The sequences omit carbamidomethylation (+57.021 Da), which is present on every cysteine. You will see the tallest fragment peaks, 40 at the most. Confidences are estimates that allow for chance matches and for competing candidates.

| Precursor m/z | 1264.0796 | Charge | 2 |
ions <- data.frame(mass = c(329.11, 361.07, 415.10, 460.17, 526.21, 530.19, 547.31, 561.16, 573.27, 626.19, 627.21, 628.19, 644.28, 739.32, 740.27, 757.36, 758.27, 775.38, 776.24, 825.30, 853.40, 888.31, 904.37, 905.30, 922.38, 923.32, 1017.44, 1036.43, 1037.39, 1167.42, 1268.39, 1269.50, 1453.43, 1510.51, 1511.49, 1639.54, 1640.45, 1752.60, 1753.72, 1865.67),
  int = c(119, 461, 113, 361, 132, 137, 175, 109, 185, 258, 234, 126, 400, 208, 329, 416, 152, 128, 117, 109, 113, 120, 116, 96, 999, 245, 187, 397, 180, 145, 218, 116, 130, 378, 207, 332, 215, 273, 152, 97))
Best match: DMNVTTIIEGGQTMNPSTEDFVK
Confidence: 0.90
Theoretical neutral mass: 2526.1618 Da | Mass error: -6.8 ppm | Explained intensity: 72% | Bonds covered: 13 of 22 | From protein: DAK2 domain fusion protein YloV (HMPREF0389_00868, D6GQ93) | Position in protein: 341-363 | Order not fixed by the main ion series: D1-N3, G11-Q12, S17-K23
Explained peaks:
m/z 361.07: b3
m/z 460.17: b4
m/z 561.16: b5
m/z 644.28: b6-H2O
m/z 757.36: b7-H2O
m/z 775.38: b7
m/z 825.30: y7
m/z 888.31: b8
m/z 904.37: y8-H2O
m/z 922.38: y8
m/z 923.32: y8 M+1
m/z 1017.44: b9
m/z 1036.43: y9
m/z 1037.39: y9 M+1
m/z 1167.42: y10
m/z 1268.39: y11
m/z 1269.50: y11 M+1
m/z 1453.43: y13
m/z 1510.51: y14
m/z 1511.49: y14 M+1
m/z 1639.54: y15
m/z 1640.45: y15 M+1
m/z 1752.60: y16
m/z 1753.72: y16 M+1
m/z 1865.67: y17

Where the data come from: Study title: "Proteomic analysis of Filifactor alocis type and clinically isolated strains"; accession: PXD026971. The material is from Filifactor alocis. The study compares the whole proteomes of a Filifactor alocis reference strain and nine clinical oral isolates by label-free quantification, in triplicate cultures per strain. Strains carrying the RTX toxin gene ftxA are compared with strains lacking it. Experimental condition: material: cells; medium: fastidious anaerobe agar; time: 3 days; extract: tryptic digest (PreOmics iST). Protease for the digest: trypsin. MS instrument: Orbitrap Fusion | fragmentation: HCD. Low-resolution MS/MS; allow 0.5 m/z on fragment masses.